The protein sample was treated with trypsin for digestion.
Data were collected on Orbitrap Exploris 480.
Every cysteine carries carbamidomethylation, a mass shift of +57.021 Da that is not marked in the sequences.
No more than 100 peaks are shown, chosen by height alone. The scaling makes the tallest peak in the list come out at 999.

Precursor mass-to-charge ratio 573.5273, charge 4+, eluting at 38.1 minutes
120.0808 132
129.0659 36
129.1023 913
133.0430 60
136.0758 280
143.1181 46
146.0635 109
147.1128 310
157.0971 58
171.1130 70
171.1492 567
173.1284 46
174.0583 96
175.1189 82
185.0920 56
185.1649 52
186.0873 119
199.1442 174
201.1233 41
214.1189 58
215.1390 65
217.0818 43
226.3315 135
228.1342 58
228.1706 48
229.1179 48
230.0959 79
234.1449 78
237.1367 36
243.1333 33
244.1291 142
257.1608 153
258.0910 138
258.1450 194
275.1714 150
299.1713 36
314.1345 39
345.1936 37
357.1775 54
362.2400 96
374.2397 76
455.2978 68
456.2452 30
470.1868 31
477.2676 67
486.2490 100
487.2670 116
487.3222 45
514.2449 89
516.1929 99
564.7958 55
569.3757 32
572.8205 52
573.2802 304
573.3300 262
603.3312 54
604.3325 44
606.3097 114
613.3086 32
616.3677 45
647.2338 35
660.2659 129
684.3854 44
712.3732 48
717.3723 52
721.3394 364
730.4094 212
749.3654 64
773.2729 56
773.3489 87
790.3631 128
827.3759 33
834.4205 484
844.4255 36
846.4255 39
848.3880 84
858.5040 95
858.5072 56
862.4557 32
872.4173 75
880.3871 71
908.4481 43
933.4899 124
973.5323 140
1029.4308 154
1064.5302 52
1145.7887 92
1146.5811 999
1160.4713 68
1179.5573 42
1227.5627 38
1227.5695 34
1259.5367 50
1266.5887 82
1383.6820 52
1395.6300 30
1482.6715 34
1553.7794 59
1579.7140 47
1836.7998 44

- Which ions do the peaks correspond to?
  147.1128 y1, 234.1449 y2, 362.2400 y3, 477.2676 y4, 606.3097 y5, 721.3394 y6, 834.4205 y7, 933.4899 y8, 1064.5302 y9, 1179.5573 y10, 1266.5887 y11, 1395.6300 y12, 1482.6715 y13, 1579.7140 y14, 790.3631 y14++, 1836.7998 y16, 199.1442 b2, 455.2978 b4, 1227.5695 b11, 129.1023 y1-H2O, 171.1492 a2, 314.1345 int PSE, 514.2449 int KQPC, 516.1929 int PSESD, 647.2338 int PSESDM, 133.0430 imm. C(cam)

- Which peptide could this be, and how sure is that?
  #1 VVKQPCPSESDMVIDEDKSK, very strong, 99%

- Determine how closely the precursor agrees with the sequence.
  theoretical_mz=573.5278; error=-0.9 ppm.

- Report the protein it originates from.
  PC4 and SFRS1-interacting protein (Psip1, Q812D1), residues 198 to 217.

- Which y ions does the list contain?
  y1, y2, y3, y4, y5, y6, y7, y8, y9, y10, y11, y12, y13, y14 and y16.